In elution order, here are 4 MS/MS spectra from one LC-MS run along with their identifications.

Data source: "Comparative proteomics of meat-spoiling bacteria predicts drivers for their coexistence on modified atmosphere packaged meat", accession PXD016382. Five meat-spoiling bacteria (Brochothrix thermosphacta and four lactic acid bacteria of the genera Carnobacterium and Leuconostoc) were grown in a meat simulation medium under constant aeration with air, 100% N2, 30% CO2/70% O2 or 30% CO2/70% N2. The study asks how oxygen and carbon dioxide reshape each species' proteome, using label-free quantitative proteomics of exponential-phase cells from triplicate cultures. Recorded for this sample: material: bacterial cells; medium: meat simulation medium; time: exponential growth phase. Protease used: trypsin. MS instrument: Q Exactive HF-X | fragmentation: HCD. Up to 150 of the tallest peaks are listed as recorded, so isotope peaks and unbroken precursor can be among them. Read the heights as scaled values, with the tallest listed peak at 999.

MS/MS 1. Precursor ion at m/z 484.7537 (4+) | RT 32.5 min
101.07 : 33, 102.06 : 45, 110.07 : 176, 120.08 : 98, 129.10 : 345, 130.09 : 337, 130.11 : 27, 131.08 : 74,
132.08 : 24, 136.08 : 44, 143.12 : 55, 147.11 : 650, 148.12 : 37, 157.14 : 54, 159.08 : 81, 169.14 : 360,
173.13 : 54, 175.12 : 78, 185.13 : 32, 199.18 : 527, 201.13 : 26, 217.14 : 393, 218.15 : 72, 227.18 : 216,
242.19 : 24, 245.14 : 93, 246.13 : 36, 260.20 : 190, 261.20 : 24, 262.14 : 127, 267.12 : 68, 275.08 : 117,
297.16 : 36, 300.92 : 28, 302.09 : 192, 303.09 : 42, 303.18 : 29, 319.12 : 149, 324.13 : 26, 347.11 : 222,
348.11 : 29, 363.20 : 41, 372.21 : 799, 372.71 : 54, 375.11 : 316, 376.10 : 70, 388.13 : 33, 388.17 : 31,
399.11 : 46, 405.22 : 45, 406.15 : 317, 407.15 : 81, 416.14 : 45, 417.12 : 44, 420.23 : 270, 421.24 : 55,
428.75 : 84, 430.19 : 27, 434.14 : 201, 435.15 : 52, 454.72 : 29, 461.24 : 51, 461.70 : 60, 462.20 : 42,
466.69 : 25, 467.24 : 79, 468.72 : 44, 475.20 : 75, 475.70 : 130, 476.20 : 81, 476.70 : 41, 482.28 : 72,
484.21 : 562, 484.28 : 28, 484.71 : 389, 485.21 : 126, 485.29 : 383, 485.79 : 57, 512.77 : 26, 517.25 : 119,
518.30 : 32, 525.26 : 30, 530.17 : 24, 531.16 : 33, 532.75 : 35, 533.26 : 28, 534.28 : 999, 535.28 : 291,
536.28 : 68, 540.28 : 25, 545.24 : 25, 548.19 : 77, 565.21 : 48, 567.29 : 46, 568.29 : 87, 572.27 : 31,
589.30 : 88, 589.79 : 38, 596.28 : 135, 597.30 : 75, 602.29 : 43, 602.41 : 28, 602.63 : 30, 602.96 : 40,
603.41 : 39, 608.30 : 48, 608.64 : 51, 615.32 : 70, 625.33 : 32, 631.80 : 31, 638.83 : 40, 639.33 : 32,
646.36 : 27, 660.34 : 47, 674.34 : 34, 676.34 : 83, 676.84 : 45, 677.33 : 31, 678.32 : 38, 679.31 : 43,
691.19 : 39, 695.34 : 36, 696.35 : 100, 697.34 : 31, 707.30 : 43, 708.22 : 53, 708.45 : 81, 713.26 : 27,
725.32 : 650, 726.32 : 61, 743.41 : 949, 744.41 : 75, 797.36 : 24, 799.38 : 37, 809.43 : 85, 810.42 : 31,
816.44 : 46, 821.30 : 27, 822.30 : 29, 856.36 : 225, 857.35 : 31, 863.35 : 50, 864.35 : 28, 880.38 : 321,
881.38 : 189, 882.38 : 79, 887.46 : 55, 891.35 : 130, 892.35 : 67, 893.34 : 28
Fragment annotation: immonium Q (101.07), immonium E (102.06), immonium H (110.07), immonium F (120.08), y1-H2O (129.10), y1-NH3 (130.09), y1 (147.11), y1 isotope (148.12), a2 (157.14), b2 (185.13), y2-NH3 (201.13), y2 (218.15), y4 (461.24), y10++ (512.77), b9++ (525.26), y5-NH3 (572.27), y5 (589.30), b17+++ (597.30), y17+++ (608.30), y17+++ isotope (608.64), b12++ (638.83), b12++ isotope (639.33), y6 (660.34), b13++ (674.34), y8-NH3 (799.38), y8 (816.44), y9 (887.46)
Assignment: LADHTQVFHAGVAQNEAK (confidence 99%)
Calculated monoisotopic mass: 1934.9599 Da
Explained intensity: 15%
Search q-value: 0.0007
Source protein: Phosphoribosylamine--glycine ligase (purD, A0A1D2LE71)
Stretches of unproven order: D3-F8, G11-V12, N15-E16

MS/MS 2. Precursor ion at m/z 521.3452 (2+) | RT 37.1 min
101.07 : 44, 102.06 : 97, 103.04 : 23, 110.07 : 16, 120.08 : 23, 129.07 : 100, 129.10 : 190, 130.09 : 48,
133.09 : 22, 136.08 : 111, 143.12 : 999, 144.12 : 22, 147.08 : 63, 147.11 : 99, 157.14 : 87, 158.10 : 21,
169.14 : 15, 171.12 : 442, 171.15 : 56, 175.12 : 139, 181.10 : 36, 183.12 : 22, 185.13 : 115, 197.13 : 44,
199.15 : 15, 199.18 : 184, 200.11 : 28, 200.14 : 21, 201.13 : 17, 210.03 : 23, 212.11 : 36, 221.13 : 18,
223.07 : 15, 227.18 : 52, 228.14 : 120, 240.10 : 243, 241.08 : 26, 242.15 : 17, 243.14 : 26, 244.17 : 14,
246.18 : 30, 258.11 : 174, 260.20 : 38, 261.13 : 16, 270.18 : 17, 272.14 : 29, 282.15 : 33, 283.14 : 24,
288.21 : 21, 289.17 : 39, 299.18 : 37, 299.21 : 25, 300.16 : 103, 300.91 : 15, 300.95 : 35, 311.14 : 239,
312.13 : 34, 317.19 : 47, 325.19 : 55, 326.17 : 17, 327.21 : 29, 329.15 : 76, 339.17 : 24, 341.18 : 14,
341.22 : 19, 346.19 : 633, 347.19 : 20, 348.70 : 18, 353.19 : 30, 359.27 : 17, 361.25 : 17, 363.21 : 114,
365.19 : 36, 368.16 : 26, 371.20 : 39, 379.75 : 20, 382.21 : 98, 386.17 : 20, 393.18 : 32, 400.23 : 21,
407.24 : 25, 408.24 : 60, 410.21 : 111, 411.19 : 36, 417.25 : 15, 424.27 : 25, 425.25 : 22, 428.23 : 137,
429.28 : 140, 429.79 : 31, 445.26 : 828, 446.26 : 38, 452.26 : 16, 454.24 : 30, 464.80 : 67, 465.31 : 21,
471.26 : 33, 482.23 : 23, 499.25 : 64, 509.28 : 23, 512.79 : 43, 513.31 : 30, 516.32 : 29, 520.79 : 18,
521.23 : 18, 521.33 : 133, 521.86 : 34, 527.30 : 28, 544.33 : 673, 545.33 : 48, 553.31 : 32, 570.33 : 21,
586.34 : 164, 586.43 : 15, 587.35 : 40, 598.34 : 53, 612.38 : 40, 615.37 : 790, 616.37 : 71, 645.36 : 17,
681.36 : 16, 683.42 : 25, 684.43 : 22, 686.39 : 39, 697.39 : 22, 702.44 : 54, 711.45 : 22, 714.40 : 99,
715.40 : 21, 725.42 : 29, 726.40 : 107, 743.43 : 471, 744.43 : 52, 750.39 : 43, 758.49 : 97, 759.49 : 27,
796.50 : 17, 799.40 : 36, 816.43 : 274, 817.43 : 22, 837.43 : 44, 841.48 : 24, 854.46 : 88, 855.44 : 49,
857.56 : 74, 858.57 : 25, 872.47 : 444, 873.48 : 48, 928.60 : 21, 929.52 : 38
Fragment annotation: y1-H2O (129.10), y1-NH3 (130.09), y1 (147.11), a2 (157.14), b2 (185.13), y2 (246.18), b4 (341.22), y3 (359.27), y7++ (379.75), y8++ (429.28), y8++ isotope (429.79), y9++ (464.80), y9++ isotope (465.31), y5 (586.43), b7 (683.42), b7 isotope (684.43), y7 (758.49), y7 isotope (759.49), b8 (796.50), y8 (857.56), y8 isotope (858.57), y9 (928.60)
Assignment: LAVGDKVIVK (confidence 90%)
Calculated monoisotopic mass: 1040.6594 Da
Explained intensity: 10%
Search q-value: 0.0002
Stretches of unproven order: K6-V7

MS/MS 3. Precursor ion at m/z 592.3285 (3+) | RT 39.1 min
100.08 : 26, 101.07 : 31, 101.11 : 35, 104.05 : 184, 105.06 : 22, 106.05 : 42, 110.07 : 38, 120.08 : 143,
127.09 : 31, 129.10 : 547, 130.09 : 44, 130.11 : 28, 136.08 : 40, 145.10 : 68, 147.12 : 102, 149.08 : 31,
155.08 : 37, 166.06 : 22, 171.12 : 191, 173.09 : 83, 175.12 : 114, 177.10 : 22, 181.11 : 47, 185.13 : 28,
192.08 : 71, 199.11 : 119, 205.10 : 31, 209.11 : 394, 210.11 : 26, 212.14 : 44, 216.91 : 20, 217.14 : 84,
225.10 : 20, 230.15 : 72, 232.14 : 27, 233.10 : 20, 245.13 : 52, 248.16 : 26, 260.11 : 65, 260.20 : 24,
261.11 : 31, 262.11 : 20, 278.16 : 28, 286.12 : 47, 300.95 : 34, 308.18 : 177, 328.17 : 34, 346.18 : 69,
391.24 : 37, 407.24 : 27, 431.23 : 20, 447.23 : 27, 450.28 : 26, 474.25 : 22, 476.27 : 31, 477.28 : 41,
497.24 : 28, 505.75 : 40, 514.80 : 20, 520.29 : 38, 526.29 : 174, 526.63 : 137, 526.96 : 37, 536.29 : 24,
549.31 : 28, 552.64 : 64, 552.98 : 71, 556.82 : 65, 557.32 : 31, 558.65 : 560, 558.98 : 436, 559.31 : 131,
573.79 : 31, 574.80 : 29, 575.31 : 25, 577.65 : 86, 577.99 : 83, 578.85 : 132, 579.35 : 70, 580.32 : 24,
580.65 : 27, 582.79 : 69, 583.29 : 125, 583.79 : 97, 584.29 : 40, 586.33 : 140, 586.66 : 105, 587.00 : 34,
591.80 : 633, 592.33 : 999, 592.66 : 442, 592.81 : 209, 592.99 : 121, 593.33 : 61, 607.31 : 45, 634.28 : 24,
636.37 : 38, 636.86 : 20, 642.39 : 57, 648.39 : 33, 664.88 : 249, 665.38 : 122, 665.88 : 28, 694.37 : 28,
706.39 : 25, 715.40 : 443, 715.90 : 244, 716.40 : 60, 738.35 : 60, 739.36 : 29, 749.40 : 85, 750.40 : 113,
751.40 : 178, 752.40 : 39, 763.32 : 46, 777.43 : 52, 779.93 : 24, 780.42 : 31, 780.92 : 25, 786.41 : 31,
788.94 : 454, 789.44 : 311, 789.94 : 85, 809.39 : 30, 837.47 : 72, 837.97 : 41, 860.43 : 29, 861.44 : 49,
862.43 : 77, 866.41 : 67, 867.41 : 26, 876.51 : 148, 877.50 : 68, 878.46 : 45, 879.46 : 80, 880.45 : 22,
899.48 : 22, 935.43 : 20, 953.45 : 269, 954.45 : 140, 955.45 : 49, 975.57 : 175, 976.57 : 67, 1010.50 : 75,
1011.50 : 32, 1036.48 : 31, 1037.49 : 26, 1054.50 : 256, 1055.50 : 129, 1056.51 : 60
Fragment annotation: immonium K (101.11), immonium F (120.08), a2 (171.12), y1 (175.12), b2 (199.11), b3-H2O (328.17), b3 (346.18), b4 (447.23), y8++ (450.28), y9++ (514.80), y14+++ (526.29), y14+++ isotope (526.63), y14+++ 2nd isotope (526.96), y15+++ (558.65), y15+++ isotope (558.98), y15+++ 2nd isotope (559.31), y10++ (578.85), y10++ isotope (579.35), precursor-H2O+++ (586.33), precursor-H2O+++ isotope (586.66), precursor-H2O+++ 2nd isotope (587.00), precursor+++ (592.33), precursor+++ isotope (592.66), precursor+++ 2nd isotope (592.99), precursor+++ 3rd isotope (593.33), y11++ (636.37), y12++ (664.88), y12++ isotope (665.38), y12++ 2nd isotope (665.88), y13-H2O++ (706.39), y13++ (715.40), y13++ isotope (715.90), y13++ 2nd isotope (716.40), y14-H2O++ (779.93), y14-NH3++ (780.42), y14-NH3++ isotope (780.92), y14++ (788.94), y14++ isotope (789.44), y14++ 2nd isotope (789.94), y15++ (837.47), y15++ isotope (837.97)
Assignment: TPFTGDKEAVVEAVRR (confidence 90%)
Calculated monoisotopic mass: 1773.9373 Da
Explained intensity: 46%
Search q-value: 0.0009
Source protein: 6-phosphogluconate dehydrogenase, decarboxylating (gndA, A0A1D2LDY5)
Stretches of unproven order: A9-R15
Probably mixed in: KTSGAMMMLGR/2 at m/z 591.80, with b2 (230.15), y2 (232.14), y4 (476.27), y5 (607.31), y6 (738.35), y8 (866.41), y9 (953.45), y10 (1054.50)

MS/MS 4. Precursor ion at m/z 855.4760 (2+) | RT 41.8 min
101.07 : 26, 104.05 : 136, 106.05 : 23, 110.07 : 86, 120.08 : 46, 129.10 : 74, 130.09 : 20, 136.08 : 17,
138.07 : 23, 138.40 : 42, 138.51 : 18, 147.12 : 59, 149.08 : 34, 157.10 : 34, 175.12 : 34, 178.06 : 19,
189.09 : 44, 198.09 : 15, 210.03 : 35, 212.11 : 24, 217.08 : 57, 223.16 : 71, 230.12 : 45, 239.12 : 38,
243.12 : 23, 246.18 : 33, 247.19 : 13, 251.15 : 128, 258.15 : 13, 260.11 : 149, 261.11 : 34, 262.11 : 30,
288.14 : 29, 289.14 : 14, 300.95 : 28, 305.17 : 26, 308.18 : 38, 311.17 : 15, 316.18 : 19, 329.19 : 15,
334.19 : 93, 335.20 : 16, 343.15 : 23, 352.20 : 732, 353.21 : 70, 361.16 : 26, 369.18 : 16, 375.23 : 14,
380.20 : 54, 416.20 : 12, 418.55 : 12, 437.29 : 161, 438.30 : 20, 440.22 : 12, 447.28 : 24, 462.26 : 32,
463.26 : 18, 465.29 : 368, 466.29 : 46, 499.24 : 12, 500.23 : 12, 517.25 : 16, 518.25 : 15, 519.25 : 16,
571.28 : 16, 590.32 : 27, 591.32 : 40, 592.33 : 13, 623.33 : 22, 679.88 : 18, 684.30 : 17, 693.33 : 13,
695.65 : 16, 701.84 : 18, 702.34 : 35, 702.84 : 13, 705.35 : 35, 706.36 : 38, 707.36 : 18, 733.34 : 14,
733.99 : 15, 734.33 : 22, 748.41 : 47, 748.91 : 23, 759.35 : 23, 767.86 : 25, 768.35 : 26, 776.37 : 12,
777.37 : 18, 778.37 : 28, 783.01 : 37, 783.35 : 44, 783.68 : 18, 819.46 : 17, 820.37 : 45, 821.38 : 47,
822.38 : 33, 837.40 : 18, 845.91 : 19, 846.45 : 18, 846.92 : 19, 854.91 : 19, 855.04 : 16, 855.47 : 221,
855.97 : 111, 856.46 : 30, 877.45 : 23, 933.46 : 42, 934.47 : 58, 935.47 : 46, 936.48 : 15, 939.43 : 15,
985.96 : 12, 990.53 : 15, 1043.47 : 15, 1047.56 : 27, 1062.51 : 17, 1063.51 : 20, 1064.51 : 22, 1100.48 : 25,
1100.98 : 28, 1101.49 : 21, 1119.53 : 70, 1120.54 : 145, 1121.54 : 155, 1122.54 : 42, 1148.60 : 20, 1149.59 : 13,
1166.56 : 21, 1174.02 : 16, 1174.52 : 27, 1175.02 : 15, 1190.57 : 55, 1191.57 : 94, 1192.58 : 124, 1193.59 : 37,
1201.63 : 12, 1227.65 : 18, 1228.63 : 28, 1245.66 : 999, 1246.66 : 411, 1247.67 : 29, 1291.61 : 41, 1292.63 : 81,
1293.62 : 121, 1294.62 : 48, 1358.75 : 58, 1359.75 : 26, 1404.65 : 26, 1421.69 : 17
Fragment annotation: immonium Q (101.07), immonium H (110.07), y1 (175.12), internal SE-CO (189.09), internal SE (217.08), internal HI-CO (223.16), internal TH (239.12), internal HI (251.15), b3-H2O (334.19), b3-H2O isotope (335.20), b3 (352.20), b3 isotope (353.21), a4 (437.29), a4 isotope (438.30), b4-H2O (447.28), b4 (465.29), b4 isotope (466.29), y4 (519.25), y12++ (623.33), y13++ (679.88), y14++ (748.41), y14++ isotope (748.91), y7 (778.37), precursor++ (855.47), precursor++ isotope (855.97), y8 (877.45), y9 (990.53), y10 (1047.56), y11 (1148.60), y12-H2O (1227.65), y12-NH3 (1228.63), y12 (1245.66), y12 isotope (1246.66), y12 2nd isotope (1247.67), y13 (1358.75), y13 isotope (1359.75)
Assignment: LTHIPTGLVTASQSER (confidence 98%)
Calculated monoisotopic mass: 1708.9108 Da
Explained intensity: 53%
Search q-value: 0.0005
Source protein: Peptide chain release factor 2 (prfB, A0A291BYI4)
Stretches of unproven order: L1-T2, T10-S12, Q13-E15
Probably mixed in: GVMQTAGELDDQSEVK/2 at m/z 853.91, with y1 (147.12), b2 (157.10), y2 (246.18), b3 (288.14), y3 (375.23), b4 (416.20), y4 (462.26), b5 (517.25), y5 (590.32), y6 (705.35), y8 (933.46), y9 (1062.51), y10 (1119.53), y11 (1190.57), y12 (1291.61)